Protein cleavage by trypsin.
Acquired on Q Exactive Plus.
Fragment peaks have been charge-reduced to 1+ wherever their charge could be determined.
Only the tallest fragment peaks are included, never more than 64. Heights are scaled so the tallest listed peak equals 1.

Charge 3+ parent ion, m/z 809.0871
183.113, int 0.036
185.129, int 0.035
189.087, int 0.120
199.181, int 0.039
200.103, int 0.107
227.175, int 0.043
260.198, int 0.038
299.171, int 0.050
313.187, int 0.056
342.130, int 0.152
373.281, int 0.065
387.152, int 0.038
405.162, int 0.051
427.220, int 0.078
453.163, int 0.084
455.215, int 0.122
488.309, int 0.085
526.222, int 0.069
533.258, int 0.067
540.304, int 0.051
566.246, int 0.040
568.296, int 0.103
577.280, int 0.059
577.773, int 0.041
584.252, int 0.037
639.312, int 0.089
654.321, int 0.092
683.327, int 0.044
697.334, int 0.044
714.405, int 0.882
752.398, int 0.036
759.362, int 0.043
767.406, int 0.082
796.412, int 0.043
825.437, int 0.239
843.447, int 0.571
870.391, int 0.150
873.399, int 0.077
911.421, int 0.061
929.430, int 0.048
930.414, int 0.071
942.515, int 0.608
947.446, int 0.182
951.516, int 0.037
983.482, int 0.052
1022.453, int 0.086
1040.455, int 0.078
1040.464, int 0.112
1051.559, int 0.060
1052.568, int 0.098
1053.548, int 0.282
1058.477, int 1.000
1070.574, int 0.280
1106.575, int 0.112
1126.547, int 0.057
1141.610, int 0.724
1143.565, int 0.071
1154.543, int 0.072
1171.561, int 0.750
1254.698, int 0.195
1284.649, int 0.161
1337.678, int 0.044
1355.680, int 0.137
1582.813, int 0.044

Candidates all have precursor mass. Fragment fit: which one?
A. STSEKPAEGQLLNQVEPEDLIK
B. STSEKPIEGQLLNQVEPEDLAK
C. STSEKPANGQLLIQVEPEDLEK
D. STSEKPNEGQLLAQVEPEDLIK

Candidate D, STSEKPNEGQLLAQVEPEDLIK. Ion matches (b and y): 12 for A, 3 for B, 3 for C and 19 for D.

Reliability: 99%
Ion assignments:
* 185.129 = int LA
* 189.087 = b2
* 199.181 = int LL-CO
* 200.103 = int AQ
* 227.175 = int LL
* 260.198 = y2
* 299.171 = int GQL
* 313.187 = int LAQ
* 342.130 = int PED
* 373.281 = y3
* 387.152 = b4-H2O
* 405.162 = b4
* 455.215 = int VEPE
* 488.309 = y4
* 533.258 = b5
* 568.296 = int PEDLI
* 577.280 = b11-H2O++
* 577.773 = b11-NH3++
* 639.312 = int PNEGQL
* 714.405 = y6
* 825.437 = y7-H2O
* 843.447 = y7
* 873.399 = b8
* 930.414 = b9
* 942.515 = y8
* 1040.464 = b10-H2O
* 1052.568 = y9-H2O
* 1053.548 = y9-NH3
* 1058.477 = b10
* 1070.574 = y9
* 1141.610 = y10
* 1143.565 = a11
* 1154.543 = b11-NH3
* 1171.561 = b11
* 1254.698 = y11
* 1284.649 = b12
* 1337.678 = b13-H2O
* 1355.680 = b13
* 1582.813 = b15